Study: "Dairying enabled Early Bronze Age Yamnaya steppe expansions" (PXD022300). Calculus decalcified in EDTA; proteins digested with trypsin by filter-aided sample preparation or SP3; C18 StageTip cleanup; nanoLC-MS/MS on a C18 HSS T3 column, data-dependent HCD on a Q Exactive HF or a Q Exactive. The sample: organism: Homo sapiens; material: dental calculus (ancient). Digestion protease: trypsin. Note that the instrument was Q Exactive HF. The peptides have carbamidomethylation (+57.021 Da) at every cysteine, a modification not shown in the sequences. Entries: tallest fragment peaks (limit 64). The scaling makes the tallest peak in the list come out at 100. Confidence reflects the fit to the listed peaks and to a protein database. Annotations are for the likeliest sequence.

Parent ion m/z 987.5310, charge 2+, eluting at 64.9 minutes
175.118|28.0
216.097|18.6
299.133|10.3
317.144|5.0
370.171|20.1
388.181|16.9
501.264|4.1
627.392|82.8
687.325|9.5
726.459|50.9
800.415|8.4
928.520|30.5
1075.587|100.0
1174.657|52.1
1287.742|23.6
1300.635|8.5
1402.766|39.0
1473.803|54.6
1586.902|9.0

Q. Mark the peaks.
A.
  627.392 y6
  726.459 y7
  928.520 y9
  1075.587 y10
  1174.657 y11
  1287.742 y12
  1402.766 y13
  1473.803 y14
  1586.902 y15
  216.097 b2
  317.144 b3
  388.181 b4
  501.264 b5
  687.325 b7
  800.415 b8
  299.133 b3-H2O
  370.171 b4-H2O

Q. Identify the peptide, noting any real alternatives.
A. TNTALADLVFSDVPGRVAK
Match confidence: 90%